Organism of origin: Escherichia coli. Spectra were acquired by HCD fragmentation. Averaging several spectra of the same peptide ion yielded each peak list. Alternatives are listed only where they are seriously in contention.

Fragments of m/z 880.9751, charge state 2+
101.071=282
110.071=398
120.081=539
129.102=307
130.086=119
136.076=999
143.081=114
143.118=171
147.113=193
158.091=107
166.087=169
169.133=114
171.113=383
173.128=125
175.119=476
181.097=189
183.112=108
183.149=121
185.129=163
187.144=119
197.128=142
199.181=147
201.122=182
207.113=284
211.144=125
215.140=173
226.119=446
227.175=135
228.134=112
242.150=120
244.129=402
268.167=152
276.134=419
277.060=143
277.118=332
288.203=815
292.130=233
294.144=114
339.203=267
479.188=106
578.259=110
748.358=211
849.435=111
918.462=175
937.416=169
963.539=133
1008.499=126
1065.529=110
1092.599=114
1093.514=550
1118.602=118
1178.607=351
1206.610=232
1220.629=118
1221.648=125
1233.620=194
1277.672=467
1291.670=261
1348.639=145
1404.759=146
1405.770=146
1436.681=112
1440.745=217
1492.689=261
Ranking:
#1 AATILAEQ[+0.9840]LEAFVDLR	99%
Chemical formula: C79H129N19O26 | Monoisotopic mass: 1759.9356 Da | Matched intensity: 28% | Bond coverage: 8 of 15 | Source protein: DNA-directed RNA polymerase subunit alpha (rpoA, P0A7Z4) | Organism: Escherichia coli
Matched peaks:
- 120.08: imm. F
- 143.08: b2
- 158.09: y1-NH3
- 175.12: y1
- 226.12: b3-H2O
- 244.13: b3
- 288.20: y2
- 339.20: b4-H2O
- 849.44: y7
- 1220.63: y10
- 1221.65: y10 iso1
- 1291.67: y11
- 1404.76: y12
- 1405.77: y12 iso1